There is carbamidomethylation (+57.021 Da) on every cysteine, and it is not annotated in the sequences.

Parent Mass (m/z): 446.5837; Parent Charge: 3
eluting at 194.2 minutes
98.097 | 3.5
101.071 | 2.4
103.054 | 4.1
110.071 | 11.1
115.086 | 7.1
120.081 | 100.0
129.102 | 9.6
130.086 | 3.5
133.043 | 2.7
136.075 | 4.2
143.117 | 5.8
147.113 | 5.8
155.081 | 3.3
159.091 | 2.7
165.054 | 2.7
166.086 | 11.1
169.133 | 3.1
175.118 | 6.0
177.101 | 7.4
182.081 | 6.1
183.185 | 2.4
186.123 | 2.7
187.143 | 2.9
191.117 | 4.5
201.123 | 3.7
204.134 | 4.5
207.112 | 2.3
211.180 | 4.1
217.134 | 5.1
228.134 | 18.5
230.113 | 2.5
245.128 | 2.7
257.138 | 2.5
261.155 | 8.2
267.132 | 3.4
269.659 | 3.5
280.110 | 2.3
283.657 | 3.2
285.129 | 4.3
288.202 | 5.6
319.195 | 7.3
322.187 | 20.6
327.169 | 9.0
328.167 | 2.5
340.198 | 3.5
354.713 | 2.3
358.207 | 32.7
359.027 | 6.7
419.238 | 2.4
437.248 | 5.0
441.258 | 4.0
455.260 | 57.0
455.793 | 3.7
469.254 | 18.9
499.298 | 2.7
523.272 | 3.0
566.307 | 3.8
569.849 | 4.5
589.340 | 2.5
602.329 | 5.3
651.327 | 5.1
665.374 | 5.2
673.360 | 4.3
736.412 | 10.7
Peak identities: 147.11: y1, 204.13: y2, 261.16: y3, 358.21: y4, 455.26: y5, 228.13: y5^2, 602.33: y6, 673.36: y7, 322.19: b3, 469.25: b4, 566.31: b5, 283.66: b5^2, 665.37: b6, 736.41: b7, 129.10: y1-18, 130.09: y1-17, 186.12: y2-18, 340.20: y4-18, 441.26: a4, 155.08: internal PG, 217.13: internal FP-28, 245.13: internal FP, 110.07: Imm-H, 120.08: Imm-F
Best hit: ALHFPVAFPPGGK (99%)
PTMs: none
Theoretical neutral mass: 1336.7292 Da
Intensity explained: 67%
Source protein: PAX-interacting protein 1 (PAXIP1, Q6ZW49)
Protein positions: 692-704
Neutral mass: 1336.729 Da
Order taken from the database: A1-H3

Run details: This one is from Homo sapiens. Conditions of this sample: strain: K562; treatment: none (nuclear proteome); extract: nuclear extract, FASP digest; method: label-free, SAX fractionation; fraction: SAX pH 11. Enzymatic digestion was performed using trypsin. Peptide fragmentation: HCD.